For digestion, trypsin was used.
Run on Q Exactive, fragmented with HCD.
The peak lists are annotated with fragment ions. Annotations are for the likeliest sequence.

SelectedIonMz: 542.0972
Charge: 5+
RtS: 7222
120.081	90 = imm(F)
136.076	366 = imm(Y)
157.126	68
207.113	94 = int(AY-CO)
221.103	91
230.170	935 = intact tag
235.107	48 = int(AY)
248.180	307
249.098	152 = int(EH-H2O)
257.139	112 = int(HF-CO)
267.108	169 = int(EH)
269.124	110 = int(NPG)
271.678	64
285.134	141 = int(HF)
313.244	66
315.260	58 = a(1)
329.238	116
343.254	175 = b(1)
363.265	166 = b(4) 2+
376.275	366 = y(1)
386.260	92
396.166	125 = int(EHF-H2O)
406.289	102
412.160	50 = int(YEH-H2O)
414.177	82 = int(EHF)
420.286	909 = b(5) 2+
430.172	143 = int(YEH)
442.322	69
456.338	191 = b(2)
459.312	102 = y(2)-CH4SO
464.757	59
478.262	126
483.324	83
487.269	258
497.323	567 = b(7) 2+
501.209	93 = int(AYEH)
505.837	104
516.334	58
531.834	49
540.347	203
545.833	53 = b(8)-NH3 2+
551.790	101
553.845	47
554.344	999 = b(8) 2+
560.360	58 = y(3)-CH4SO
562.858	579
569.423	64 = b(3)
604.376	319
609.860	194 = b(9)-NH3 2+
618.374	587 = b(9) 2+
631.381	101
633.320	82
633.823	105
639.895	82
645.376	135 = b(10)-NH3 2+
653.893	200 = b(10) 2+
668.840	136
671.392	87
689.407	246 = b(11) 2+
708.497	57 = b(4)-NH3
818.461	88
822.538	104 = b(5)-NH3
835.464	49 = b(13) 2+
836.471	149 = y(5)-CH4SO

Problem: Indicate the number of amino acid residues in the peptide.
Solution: A total of 19 residues.

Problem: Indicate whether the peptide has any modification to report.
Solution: Yes, the following: a TMT 6/10/11-plex tag on the N-terminus, oxidation on M18 and a TMT 6/10/11-plex tag on K19.

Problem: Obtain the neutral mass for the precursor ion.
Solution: That works out to 2705.450 Da: (m/z − 1.00728) × 5.

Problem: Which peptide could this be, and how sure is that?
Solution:
* (tmt)-ILLRNPGNQAAYEHFETM(ox)K(tmt) (prob. 90%)

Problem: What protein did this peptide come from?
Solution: Vinculin (VCL, P18206), residues 681 to 699.

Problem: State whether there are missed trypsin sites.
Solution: The missed-cleavage count is 1, with no cut after R4.

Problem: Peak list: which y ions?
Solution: y1.